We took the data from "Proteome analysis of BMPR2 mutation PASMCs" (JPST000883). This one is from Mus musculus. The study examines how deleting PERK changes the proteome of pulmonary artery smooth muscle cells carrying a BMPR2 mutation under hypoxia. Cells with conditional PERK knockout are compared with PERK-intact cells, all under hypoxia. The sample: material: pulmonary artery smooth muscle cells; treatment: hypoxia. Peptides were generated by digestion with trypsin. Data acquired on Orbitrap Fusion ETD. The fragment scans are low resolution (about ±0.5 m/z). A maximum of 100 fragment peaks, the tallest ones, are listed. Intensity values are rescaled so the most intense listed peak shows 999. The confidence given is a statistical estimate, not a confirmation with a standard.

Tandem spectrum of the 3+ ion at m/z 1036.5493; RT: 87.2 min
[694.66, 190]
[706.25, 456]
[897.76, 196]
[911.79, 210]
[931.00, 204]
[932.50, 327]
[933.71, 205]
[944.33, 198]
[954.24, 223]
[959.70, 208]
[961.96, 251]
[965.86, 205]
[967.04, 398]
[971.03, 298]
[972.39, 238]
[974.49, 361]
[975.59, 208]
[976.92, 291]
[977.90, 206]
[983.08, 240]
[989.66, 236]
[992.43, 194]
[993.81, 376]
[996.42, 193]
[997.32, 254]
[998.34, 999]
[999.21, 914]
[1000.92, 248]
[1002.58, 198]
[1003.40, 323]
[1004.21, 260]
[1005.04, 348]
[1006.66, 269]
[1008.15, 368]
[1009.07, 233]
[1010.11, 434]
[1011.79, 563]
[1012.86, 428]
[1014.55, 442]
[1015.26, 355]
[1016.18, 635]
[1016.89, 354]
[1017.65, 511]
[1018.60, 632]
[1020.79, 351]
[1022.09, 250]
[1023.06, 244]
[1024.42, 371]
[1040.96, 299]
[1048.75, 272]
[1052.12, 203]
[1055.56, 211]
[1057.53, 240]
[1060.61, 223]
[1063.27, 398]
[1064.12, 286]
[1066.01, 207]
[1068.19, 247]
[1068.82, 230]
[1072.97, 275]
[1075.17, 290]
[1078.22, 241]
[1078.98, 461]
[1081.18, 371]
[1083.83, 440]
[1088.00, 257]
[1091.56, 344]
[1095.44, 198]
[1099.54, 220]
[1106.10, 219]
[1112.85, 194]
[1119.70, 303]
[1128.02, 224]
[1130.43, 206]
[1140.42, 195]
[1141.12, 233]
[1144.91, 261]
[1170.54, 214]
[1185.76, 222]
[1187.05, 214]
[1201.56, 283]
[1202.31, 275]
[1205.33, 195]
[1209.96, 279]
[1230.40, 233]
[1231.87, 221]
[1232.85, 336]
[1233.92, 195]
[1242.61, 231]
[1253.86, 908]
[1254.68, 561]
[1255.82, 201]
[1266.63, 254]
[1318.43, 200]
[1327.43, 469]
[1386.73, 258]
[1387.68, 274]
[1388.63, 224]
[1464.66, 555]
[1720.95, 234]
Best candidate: LVQLFPSDTTLKNDLGVGYLLLGDNDSAK at M+1 (outside chance)
Neutral mass: 3106.626 Da (M+1 peak)
Fragment ions:
706.25 y7
932.50 y9
1003.40 y19++
1088.00 b20++
1144.91 b21++
1201.56 b22++
1205.33 y23++
1253.86 y24++
1327.43 y25++